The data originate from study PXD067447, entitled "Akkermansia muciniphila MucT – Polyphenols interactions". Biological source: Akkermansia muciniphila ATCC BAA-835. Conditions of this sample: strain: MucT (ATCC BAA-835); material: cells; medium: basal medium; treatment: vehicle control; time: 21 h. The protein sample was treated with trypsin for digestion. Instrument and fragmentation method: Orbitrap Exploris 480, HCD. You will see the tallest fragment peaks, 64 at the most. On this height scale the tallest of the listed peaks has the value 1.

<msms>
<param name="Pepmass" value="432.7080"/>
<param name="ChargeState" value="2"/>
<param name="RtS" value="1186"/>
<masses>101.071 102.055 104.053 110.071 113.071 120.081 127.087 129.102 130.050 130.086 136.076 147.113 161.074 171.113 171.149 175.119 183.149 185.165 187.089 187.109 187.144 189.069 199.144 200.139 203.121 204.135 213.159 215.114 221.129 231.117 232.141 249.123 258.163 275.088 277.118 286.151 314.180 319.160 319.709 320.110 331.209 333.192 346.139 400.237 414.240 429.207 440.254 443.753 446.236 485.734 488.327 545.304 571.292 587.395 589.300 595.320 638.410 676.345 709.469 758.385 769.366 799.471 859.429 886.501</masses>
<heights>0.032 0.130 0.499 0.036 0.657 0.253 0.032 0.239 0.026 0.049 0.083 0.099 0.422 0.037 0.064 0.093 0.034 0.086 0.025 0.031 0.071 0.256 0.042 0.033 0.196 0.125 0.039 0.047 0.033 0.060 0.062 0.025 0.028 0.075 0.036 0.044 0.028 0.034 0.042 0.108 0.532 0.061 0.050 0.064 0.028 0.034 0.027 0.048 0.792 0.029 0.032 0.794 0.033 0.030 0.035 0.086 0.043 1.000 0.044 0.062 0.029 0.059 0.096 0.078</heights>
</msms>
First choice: GMMVDVGR [99%]
Theoretical neutral mass: 863.3993 Da | Explained intensity: 59% | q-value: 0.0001 | From protein: beta-N-acetylhexosaminidase (Amuc_1032, B2UQX3) | Precursor neutral mass: 863.401 Da | Stretches of unproven order: G1-M2
Matched peaks: 104.053 is M immonium, 161.074 is a2, 175.119 is y1, 189.069 is b2, 203.121 is internal-MV-CO, 215.114 is y2-NH3, 231.117 is internal-MV, 232.141 is y2, 314.180 is y3-NH3, 320.110 is b3, 331.209 is y3, 429.207 is y4-NH3, 446.236 is y4, 545.304 is y5, 676.345 is y6